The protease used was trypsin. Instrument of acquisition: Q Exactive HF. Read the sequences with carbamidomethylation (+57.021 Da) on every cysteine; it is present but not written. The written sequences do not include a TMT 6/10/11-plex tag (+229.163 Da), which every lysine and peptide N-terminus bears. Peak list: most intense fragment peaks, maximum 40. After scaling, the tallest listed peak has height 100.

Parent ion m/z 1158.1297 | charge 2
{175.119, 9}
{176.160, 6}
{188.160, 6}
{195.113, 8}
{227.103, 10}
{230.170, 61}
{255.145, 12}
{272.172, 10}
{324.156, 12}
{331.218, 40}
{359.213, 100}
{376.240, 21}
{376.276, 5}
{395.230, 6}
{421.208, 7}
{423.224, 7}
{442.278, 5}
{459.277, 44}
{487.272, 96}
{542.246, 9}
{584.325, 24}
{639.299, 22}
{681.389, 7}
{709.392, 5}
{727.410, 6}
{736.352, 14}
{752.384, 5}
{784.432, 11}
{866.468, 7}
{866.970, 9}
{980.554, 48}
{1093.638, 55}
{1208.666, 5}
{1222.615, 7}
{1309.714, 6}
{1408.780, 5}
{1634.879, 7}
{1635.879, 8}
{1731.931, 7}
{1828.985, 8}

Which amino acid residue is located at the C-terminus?
Arginine, written R.

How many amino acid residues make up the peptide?
Length: 20 residues.

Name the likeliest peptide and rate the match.
EQPPPEVTDIPVGPSTGLPR
ID confidence: firm

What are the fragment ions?
y1 175.119, int. PP 195.113, int. PE 227.103, tag ion 230.170, y2-NH3 255.145, y2 272.172, int. PPE 324.156, a1 331.218, b1 359.213, int. PPPE 421.208, int. PPEV 423.224, y4 442.278, a2 459.277, b2 487.272, int. PEVTD 542.246, b3 584.325, int. PPEVTD 639.299, y7 727.410, y8 784.432, y17(2+) 866.468, y17(2+) M+1 866.970, y10 980.554, y11 1093.638, y12 1208.666, b9 1222.615, y13 1309.714, y14 1408.780, y16 1634.879, y16 M+1 1635.879, y17 1731.931, y18 1828.985

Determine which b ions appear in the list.
b1, b2, b3 and b9.